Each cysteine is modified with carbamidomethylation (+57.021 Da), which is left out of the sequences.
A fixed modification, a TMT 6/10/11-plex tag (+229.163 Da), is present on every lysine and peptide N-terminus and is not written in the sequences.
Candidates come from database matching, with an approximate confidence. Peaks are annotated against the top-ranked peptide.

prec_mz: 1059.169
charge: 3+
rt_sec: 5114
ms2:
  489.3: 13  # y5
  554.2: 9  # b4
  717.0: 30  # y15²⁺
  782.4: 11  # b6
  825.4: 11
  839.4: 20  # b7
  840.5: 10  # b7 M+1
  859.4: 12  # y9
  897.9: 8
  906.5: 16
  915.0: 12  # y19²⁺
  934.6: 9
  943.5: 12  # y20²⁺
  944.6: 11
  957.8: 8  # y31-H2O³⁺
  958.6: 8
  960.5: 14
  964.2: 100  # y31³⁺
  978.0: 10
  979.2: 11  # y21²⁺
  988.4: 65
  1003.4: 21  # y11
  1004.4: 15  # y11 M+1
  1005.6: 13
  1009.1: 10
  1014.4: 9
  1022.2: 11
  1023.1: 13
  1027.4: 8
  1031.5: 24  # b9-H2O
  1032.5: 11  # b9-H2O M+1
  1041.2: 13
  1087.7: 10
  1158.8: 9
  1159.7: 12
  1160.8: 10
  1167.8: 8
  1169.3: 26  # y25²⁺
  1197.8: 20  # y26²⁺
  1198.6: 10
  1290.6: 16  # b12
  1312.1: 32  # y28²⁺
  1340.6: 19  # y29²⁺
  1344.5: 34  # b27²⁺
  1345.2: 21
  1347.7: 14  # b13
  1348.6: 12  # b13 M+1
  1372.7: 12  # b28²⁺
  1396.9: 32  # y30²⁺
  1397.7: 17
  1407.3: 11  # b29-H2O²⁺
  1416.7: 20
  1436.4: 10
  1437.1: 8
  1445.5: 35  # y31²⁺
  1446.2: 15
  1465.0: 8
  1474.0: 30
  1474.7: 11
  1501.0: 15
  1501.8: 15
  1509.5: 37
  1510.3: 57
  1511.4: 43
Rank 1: GPP[Oxidation]GPMGP[Oxidation]PGLAGPP[Oxidation]GESGREGSP[Oxidation]GAEGSP[Oxidation]GR - 0.35 or GPP[Oxidation]GPMGPP[Oxidation]GLAGP[Oxidation]PGESGREGSP[Oxidation]GAEGSP[Oxidation]GR - 0.35 or something unlisted - 0.30
Precursor neutral mass: 3174.485 Da

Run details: This one is from Mus musculus. The protease here was trypsin. Run on Orbitrap Fusion Lumos, fragmented with CID. Fragment tolerance: 0.5 m/z.